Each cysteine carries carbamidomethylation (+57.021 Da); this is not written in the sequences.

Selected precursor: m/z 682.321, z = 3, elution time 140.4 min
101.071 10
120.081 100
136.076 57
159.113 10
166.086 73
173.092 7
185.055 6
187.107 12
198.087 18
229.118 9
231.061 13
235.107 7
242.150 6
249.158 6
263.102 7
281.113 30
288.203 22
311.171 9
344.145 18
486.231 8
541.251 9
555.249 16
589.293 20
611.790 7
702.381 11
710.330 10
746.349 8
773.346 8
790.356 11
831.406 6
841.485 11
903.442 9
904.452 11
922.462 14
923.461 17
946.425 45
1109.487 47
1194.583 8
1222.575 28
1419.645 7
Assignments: y1 166.09, y2 281.11, b4 486.23, b7 831.41, b8 946.43, b9 1109.49, b9²⁺ 555.25, b10 1222.58, b10²⁺ 611.79, y2-H2O 263.10, b4-NH3²⁺ 235.11, b12-H2O 1419.65, b12-H2O²⁺ 710.33, a2 173.09, a10 1194.58, int(SV-CO) 159.11, int(SV) 187.11, int(LD) 229.12, int(DD) 231.06, int(LQ) 242.15, int(LDD) 344.15, imm Q 101.07, imm F 120.08, imm Y 136.08
Top candidate: AEERPTFDYLQSVLDDF (confidence 90%)
Chemical formula: C92H133N21O32
Source protein: Tyrosine-protein kinase Lyn (Lyn, P25911)
Position in protein: 484-500
Protein's organism: Mus musculus
Observed mass: 2043.941 Da
Order not shown by the fragments: A1-R4, P5-F7, Q11-D15

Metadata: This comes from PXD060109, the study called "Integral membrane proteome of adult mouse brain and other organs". The specimen is from Mus musculus. Conditions of this sample: genotype: wild type; material: spleen; extract: integral membrane fraction (carbonate-extracted); time: adult. Proteolysis: trypsin.